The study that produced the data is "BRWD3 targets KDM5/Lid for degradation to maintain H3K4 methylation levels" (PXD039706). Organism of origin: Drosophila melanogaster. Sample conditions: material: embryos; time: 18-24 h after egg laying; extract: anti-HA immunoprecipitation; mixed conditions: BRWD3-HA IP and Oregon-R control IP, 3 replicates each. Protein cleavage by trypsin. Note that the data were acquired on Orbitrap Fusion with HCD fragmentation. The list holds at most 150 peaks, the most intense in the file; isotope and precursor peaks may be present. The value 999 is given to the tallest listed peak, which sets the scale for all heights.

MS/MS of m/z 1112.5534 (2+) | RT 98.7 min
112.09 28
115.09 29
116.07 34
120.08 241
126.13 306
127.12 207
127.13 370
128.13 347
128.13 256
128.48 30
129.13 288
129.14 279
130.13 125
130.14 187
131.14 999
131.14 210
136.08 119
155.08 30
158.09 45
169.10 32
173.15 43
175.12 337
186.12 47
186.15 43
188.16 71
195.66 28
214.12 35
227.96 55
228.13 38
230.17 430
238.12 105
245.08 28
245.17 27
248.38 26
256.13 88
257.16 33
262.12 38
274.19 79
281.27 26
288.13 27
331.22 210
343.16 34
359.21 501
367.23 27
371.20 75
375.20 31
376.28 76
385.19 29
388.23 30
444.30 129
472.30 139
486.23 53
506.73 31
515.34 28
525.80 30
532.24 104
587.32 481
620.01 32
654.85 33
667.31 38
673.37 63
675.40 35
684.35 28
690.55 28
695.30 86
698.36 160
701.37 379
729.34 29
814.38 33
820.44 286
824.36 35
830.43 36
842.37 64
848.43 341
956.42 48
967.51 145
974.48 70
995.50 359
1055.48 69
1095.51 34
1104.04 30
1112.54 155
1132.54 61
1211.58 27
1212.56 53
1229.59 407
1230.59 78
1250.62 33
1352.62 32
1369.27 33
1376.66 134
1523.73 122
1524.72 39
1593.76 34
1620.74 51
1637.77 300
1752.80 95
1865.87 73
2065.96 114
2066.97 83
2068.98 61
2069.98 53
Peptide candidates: {"[TMT6plex]-EIDNFFPGTFEYFNVR": "99%"}
Mods: a TMT 6/10/11-plex tag on the N-terminus
Formula: C103[13C]4H147N22[15N]O29
Calculated monoisotopic mass: 2223.0840 Da
Error: +3.7 ppm
Explained intensity: 86%
Bonds covered: 12 of 15
From protein: Protein phosphatase Slingshot (ssh, Q6NN85)
Location: 419-434
Species: Drosophila melanogaster
Measured neutral mass: 2223.092 Da
Peak annotations:
112.09 → immonium R-NH3
120.08 → immonium F
126.13 → reporter ion
127.12 → reporter ion
127.13 → reporter ion
128.13 → reporter ion
128.13 → reporter ion
129.13 → reporter ion
129.14 → reporter ion
130.13 → reporter ion
130.14 → reporter ion
131.14 → reporter ion
131.14 → reporter ion
136.08 → immonium Y
155.08 → int PG
158.09 → y1-NH3
175.12 → y1
186.12 → int NV-CO
214.12 → int NV
230.17 → cleaved tag
238.12 → int PGT-H2O
256.13 → int PGT
257.16 → y2-NH3
262.12 → int NF
274.19 → y2
331.22 → a1
343.16 → int IDN
359.21 → b1
371.20 → y3-NH3
388.23 → y3
444.30 → a2
472.30 → b2
532.24 → int PGTFE
587.32 → b3
673.37 → a4
695.30 → int PGTFEY
698.36 → y5
701.37 → b4
820.44 → a5
830.43 → b5-H2O
848.43 → b5
967.51 → a6
974.48 → y7
995.50 → b6
1104.04 → p-NH3++
1112.54 → p++
1132.54 → y9
1211.58 → y10-H2O
1212.56 → y10-NH3
1229.59 → y10
1230.59 → y10 isotope
1250.62 → b9
1376.66 → y11
1523.73 → y12
1524.72 → y12 isotope
1620.74 → y13-NH3
1637.77 → y13
1752.80 → y14
1865.87 → y15